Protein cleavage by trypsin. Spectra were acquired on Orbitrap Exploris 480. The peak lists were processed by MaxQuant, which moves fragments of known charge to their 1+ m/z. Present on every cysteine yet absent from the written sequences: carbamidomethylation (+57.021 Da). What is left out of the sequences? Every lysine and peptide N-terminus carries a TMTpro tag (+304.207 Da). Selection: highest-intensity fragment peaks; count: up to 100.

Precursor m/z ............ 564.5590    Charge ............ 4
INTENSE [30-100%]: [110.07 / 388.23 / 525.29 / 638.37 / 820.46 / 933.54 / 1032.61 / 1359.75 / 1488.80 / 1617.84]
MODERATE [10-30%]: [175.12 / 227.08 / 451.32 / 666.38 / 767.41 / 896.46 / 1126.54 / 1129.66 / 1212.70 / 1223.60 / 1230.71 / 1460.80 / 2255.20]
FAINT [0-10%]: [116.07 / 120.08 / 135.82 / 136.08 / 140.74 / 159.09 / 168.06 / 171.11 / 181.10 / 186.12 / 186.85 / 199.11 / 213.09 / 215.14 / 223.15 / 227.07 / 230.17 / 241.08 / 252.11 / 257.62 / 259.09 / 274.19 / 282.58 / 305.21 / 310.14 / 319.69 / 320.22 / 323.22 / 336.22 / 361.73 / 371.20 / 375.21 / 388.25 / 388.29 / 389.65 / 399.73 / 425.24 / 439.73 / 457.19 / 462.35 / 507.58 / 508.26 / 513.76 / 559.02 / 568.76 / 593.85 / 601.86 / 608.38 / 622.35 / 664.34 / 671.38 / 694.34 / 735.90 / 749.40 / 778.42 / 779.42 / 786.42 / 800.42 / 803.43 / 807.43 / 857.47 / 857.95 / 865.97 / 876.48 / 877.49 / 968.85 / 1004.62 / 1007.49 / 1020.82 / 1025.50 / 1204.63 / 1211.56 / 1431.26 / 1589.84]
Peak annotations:
m/z 175.12: y1 +R
m/z 274.19: y2 +V
m/z 388.23: y3 +N
m/z 525.29: y4 +H
m/z 638.37: y5 +L
m/z 319.69: y5^2+
m/z 767.41: y6 +E
m/z 896.46: y7 +E
m/z 1025.50: y8 +E
m/z 1126.54: y9 +T
m/z 1223.60: y10 +P
m/z 608.38: b2 +FR
m/z 820.46: b4 +PD
m/z 933.54: b5 +L
m/z 1032.61: b6 +V
m/z 1129.66: b7 +P
m/z 1230.71: b8 +T
m/z 1359.75: b9 +E
m/z 1488.80: b10 +E
m/z 1617.84: b11 +E
m/z 865.97: b12^2+ +L
m/z 371.20: y3-NH3
m/z 508.26: y4-NH3
m/z 749.40: y6-H2O
m/z 375.21: y6-H2O^2+
m/z 439.73: y7-H2O^2+
m/z 1007.49: y8-H2O
m/z 803.43: b4-NH3
m/z 1212.70: b8-H2O
m/z 671.38: b9-H2O^2+
m/z 735.90: b10-H2O^2+
m/z 800.42: b11-H2O^2+
m/z 1004.62: a6
m/z 1460.80: a10
m/z 1589.84: a11
m/z 2255.20: parent
m/z 171.11: internal-PT-CO
m/z 181.10: internal-PT-H2O
m/z 199.11: internal-PT
m/z 213.09: internal-PD
m/z 241.08: internal-EE-H2O
m/z 252.11: internal-HN
m/z 259.09: internal-EE
m/z 425.24: internal-PDLV
m/z 457.19: internal-PTEE
m/z 110.07: imm(H)
m/z 120.08: imm(F)
m/z 305.21: intact tag
Possible peptides:
1. FRPDLVPTEEELHNVR: 0.99
Molecular formula: C94[13C]7H160N26[15N]2O30 | Error: +1.7 ppm | Intensity explained: 83% | Precursor neutral mass: 2254.207 Da